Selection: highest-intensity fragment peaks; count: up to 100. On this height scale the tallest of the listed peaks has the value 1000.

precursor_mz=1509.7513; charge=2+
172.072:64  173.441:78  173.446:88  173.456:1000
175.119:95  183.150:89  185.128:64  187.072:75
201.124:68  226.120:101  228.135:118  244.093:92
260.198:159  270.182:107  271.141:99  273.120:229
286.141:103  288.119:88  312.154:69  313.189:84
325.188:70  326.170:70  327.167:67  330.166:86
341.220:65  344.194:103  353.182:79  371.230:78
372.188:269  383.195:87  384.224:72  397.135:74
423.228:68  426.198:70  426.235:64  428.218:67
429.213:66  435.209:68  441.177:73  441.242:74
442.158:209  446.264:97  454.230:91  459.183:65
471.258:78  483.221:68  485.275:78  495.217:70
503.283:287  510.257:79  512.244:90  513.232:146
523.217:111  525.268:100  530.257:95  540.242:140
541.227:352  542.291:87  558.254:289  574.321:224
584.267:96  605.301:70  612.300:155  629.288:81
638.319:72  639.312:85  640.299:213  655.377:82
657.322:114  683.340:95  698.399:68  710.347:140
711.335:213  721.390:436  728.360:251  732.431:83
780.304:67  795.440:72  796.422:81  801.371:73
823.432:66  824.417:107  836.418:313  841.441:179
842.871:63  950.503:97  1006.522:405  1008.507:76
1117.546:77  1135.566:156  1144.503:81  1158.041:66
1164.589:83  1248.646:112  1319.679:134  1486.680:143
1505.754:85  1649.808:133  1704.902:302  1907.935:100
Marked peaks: 260.198 (y2), 446.264 (y4), 503.283 (y5), 574.321 (y6), 721.390 (y7), 836.418 (y8), 1006.522 (y10), 1135.566 (y11), 1248.646 (y12), 1319.679 (y13), 1505.754 (y15), 1649.808 (y17), 187.072 (b2), 288.119 (b3), 459.183 (b5), 558.254 (b6), 657.322 (b7), 728.360 (b8), 841.441 (b9), 371.230 (y3-H2O), 485.275 (y5-H2O), 1117.546 (y11-H2O), 441.177 (b5-H2O), 442.158 (b5-NH3), 540.242 (b6-H2O), 541.227 (b6-NH3), 639.312 (b7-H2O), 640.299 (b7-NH3), 710.347 (b8-H2O), 711.335 (b8-NH3), 823.432 (b9-H2O), 824.417 (b9-NH3), 530.257 (a6), 172.072 (int. GN), 185.128 (int. AI), 201.124 (int. SL), 244.093 (int. GGE), 270.182 (int. VVA), 271.141 (int. GNV), 273.120 (int. TGN), 286.141 (int. GLD), 313.189 (int. NVV), 341.220 (int. AIVG), 372.188 (int. TGNV), 384.224 (int. NVVA)
Suggested sequence: GETGNVVAIVGDGSLSGGEALEGLDFAGGELK
How sure: 99%
Calculated mass: 3017.4829 Da
Explained intensity: 54%
Protein: 1-deoxy-D-xylulose-5-phosphate synthase (dxs, D5RBB8)
Precursor neutral mass: 3017.488 Da
Order taken from the database: G1-E2, G4-N5, V10-L15, S16-G17, G18-E19, G23-L24, G29-E30, L31-K32

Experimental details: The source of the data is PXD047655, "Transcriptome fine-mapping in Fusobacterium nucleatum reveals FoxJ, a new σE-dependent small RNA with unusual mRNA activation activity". organism=Fusobacterium nucleatum subsp. nucleatum ATCC 23726. Sample conditions: strain: ATCC 23726; material: cells; genome: NZ_CP028109.1. Cleaved with trypsin. Spectra from Orbitrap Fusion, fragmentation method HCD.